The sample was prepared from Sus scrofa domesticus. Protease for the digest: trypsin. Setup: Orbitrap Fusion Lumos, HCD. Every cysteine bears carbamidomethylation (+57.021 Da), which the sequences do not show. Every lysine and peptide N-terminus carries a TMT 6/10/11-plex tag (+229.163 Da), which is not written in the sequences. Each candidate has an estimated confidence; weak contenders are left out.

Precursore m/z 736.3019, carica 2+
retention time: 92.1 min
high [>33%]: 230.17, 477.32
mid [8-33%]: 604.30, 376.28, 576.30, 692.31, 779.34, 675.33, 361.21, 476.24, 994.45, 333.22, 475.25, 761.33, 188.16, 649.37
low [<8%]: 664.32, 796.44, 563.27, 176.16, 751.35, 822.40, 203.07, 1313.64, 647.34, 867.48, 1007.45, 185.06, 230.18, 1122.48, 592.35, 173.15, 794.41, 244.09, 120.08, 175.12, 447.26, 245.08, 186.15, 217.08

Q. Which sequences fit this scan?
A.
1) MDSESLDDEDS	secure, 99%

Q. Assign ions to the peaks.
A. 230.17: intact tag, 692.31: b4, 779.34: b5, 361.21: b1, 476.24: b2, 333.22: a1, 761.33: b5-H2O, 664.32: a4, 563.27: b3, 751.35: a5, 203.07: y2-H2O, 1007.45: b7, 1122.48: b8

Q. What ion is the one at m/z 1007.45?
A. The m/z 1007.45 peak is b7, meaning the first 7 residues (MDSESLD), charge 1+.

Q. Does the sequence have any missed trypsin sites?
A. None present.

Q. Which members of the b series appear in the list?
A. b1, b2, b3, b4, b5, b7 and b8.